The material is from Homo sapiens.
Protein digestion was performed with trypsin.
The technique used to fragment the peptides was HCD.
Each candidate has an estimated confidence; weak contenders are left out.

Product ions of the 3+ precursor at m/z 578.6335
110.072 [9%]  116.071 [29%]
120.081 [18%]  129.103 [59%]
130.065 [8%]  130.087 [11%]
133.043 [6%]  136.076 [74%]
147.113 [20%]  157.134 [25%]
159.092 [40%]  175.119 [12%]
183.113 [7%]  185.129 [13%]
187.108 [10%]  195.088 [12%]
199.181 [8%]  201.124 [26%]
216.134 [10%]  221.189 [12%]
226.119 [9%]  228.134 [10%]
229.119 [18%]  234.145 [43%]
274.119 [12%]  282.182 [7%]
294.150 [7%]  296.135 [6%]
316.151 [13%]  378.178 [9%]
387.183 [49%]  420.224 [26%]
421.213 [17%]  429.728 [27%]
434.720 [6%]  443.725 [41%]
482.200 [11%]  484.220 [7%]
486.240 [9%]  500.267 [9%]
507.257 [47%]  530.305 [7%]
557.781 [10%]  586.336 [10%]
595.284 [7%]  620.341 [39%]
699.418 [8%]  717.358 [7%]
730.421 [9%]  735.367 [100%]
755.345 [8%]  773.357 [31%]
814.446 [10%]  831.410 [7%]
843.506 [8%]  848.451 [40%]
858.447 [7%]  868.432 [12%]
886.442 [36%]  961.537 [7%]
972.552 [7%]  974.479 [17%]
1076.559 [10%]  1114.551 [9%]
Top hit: YKGHTADLLDLSWSK
Confidence: very strong, 99%
Modified residues: none
Molecular formula: C79H120N20O24
Calculated mass: 1732.8784 Da
Mass error: +0.1 ppm
Matched intensity: 73%
Backbone bonds with an ion: 10 of 14
Protein's organism: Homo sapiens
Order not fixed by the main ion series: Y1-T5
Interpreted peaks:
110.072 [9%](imm H)  116.071 [29%](?)
120.081 [18%](?)  129.103 [59%](y1-H2O)
130.065 [8%](?)  130.087 [11%](y1-NH3)
133.043 [6%](?)  136.076 [74%](imm Y)
147.113 [20%](y1)  157.134 [25%](?)
159.092 [40%](imm W)  175.119 [12%](?)
183.113 [7%](int(LS-H2O))  185.129 [13%](?)
187.108 [10%](?)  195.088 [12%](int(GH))
199.181 [8%](?)  201.124 [26%](int(LS))
216.134 [10%](y2-H2O)  221.189 [12%](?)
226.119 [9%](?)  228.134 [10%](?)
229.119 [18%](int(DL))  234.145 [43%](y2)
274.119 [12%](int(SW))  282.182 [7%](?)
294.150 [7%](b5 2+)  296.135 [6%](int(GHT))
316.151 [13%](int(DLS))  378.178 [9%](b7-H2O 2+)
387.183 [49%](b7 2+)  420.224 [26%](y3)
421.213 [17%](?)  429.728 [27%](?)
434.720 [6%](b8-H2O 2+)  443.725 [41%](b8 2+)
482.200 [11%](?)  484.220 [7%](?)
486.240 [9%](?)  500.267 [9%](b9 2+)
507.257 [47%](y4)  530.305 [7%](?)
557.781 [10%](b10 2+)  586.336 [10%](?)
595.284 [7%](?)  620.341 [39%](y5)
699.418 [8%](?)  717.358 [7%](y6-H2O)
730.421 [9%](?)  735.367 [100%](y6)
755.345 [8%](b7-H2O)  773.357 [31%](b7)
814.446 [10%](?)  831.410 [7%](?)
843.506 [8%](?)  848.451 [40%](y7)
858.447 [7%](a8)  868.432 [12%](b8-H2O)
886.442 [36%](b8)  961.537 [7%](y8)
972.552 [7%](?)  974.479 [17%](?)
1076.559 [10%](y9)  1114.551 [9%](b10)